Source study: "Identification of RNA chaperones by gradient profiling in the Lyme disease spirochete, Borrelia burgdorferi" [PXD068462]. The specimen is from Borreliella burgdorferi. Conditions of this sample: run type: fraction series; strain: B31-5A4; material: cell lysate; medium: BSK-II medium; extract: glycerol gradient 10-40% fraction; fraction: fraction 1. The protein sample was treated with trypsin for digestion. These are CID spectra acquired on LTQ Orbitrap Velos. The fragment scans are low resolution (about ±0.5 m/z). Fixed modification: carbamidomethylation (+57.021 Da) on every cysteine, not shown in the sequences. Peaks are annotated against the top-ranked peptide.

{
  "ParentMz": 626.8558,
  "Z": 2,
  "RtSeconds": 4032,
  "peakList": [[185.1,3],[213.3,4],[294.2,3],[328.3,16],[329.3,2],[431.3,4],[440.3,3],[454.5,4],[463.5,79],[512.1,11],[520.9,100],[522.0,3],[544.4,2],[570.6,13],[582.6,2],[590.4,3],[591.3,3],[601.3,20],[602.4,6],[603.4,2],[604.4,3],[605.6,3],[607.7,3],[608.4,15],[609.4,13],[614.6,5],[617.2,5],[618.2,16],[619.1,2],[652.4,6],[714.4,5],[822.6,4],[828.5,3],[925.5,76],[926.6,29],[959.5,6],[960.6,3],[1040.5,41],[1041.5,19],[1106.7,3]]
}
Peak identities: 294.2 is y2, 431.3 is y3, 544.4 is y4, 601.3 is y5, 714.4 is y6, 828.5 is y7, 925.5 is y8, 463.5 is y8^2, 1040.5 is y9, 520.9 is y9^2, 570.6 is y10^2, 213.3 is b2, 328.3 is b3, 652.4 is b6, 822.6 is b8, 959.5 is b9, 1106.7 is b10, 512.1 is y9-18^2, 185.1 is a2, 618.2 is p-18^2, 602.4 is y5+i, 926.6 is y8+i, 960.6 is b9+i, 1041.5 is y9+i
Ranking:
- LVDPNIGLHFK (confidence 0.99)
Formula: C59H93N15O15
Theoretical neutral mass: 1251.6976 Da
Protein: Putative outer membrane protein BBA03 (BB_A03, Q44849)
Residues: 82-92
Protein's organism: Borreliella burgdorferi
Neutral mass: 1251.697 Da